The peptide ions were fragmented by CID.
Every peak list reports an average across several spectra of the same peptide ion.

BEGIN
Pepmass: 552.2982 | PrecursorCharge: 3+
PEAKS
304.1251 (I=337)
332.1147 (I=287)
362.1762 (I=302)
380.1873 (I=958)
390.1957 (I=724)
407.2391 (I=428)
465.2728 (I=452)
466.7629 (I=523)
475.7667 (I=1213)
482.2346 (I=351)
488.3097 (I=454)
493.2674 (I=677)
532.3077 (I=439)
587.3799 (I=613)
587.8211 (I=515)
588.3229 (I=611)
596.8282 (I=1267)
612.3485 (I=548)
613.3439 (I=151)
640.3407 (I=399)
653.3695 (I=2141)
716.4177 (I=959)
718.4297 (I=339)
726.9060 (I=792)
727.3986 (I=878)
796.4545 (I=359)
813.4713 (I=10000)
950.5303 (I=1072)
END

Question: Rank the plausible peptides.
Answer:
- DSFLELHPEVSLLR - confident, 99%

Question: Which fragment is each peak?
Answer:
| m/z | ion |
|---|---|
| 332.1147 | b3-H2O |
| 362.1762 | int(ELH-H2O) |
| 380.1873 | int(ELH) |
| 390.1957 | int(FLE) |
| 407.2391 | y7^2 |
| 466.7629 | y8-H2O^2 |
| 475.7667 | y8^2 |
| 488.3097 | y4 |
| 493.2674 | int(LELH) |
| 532.3077 | y9^2 |
| 587.3799 | y5 |
| 587.8211 | y10-H2O^2 |
| 588.3229 | y10-H2O^2+i |
| 596.8282 | y10^2 |
| 653.3695 | y11^2 |
| 716.4177 | y6 |
| 726.9060 | y12^2 |
| 727.3986 | y12^2+i |
| 813.4713 | y7 |
| 950.5303 | y8 |

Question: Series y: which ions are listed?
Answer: y4, y5, y6, y7, y8, y9, y10, y11 and y12.